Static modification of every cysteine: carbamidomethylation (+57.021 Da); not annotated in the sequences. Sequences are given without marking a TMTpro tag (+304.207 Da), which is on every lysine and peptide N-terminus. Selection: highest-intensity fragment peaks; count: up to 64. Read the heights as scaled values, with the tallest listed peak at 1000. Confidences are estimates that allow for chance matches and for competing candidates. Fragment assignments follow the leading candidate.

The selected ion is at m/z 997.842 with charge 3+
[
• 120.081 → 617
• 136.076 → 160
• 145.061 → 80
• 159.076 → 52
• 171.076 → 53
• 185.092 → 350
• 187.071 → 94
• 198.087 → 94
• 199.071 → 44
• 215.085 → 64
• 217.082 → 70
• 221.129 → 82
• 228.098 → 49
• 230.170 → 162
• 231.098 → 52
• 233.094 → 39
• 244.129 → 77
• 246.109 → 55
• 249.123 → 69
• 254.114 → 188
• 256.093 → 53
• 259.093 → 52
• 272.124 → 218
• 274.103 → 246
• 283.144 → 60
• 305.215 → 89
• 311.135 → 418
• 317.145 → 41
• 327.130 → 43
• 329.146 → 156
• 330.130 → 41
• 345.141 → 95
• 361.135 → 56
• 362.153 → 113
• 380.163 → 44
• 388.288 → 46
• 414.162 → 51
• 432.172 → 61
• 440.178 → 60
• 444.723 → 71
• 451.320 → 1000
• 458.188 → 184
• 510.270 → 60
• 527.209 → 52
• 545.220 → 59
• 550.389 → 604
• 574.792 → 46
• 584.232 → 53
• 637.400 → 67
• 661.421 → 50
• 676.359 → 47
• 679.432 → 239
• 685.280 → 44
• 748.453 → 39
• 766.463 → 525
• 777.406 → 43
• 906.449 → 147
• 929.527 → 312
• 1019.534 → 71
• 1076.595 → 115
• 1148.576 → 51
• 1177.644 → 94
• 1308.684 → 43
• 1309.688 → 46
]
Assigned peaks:
- y1 +K, 451.32
- y2 +W, 637.40
- b4, 676.36
- b5 +T, 777.41
- b6 +E, 906.45
- b7 +L, 1019.53
- b8 +E, 1148.58
- int. SDA-H2O, 256.09
- int. SDA, 274.10
- int. SSDA, 361.14
- imm(F), 120.08
- intact tag, 305.22
Proposed peptide: GQDATELESSDAFLLAADTDWK 0.90
Modifications: only the fixed ones | Elemental formula: C119[13C]14H205N27[15N]4O46 | Cleavages seen: 7 of 21 | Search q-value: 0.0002 | Neutral mass: 2990.504 Da | Residues the ladder does not order: G1-A4, S9-D20

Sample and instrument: Taxonomy: Homo sapiens. Protease for the digest: trypsin. Fragmentation was carried out by HCD, with Orbitrap Exploris 480 as the instrument.